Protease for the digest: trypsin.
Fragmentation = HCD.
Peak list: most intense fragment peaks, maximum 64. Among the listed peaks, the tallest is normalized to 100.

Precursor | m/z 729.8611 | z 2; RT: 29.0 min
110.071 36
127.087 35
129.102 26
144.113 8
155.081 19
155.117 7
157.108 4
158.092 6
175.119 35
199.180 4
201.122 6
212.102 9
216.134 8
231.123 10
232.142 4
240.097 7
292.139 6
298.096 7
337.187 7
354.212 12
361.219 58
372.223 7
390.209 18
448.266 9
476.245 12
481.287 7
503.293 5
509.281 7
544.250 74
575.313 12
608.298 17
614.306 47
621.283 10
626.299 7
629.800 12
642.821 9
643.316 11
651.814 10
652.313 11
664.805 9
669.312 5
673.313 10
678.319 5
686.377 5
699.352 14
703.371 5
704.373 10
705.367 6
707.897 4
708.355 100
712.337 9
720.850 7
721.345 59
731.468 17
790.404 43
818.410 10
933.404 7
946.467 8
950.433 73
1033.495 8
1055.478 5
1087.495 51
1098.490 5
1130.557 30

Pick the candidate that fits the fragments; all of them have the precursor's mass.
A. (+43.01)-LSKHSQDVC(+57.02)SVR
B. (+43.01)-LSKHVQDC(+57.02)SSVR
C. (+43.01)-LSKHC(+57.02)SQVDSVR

(C)
b and y ions that find a matching peak: 10 for A, 10 for B and 15 for C.

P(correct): 99%
Ion assignments:
175.119,y1 +R
361.219,y3 +SV
476.245,y4 +D
575.313,y5 +V
703.371,y6 +Q
790.404,y7 +S
950.433,y8 +C(+57.02)
1087.495,y9 +H
544.250,y9²⁺
608.298,y10²⁺ +K
651.814,y11²⁺ +S
372.223,b3 +(+43.01)-LSK
509.281,b4 +H
669.312,b5 +C(+57.02)
1098.490,b9
157.108,y1-H2O
158.092,y1-NH3
933.404,y8-NH3
354.212,b3-H2O
129.102,a1
216.134,a2
481.287,a4
720.850,precursor-H2O²⁺
721.345,precursor-NH3²⁺
298.096,int(HC(+57.02))
110.071,immonium H
652.313,y11²⁺+i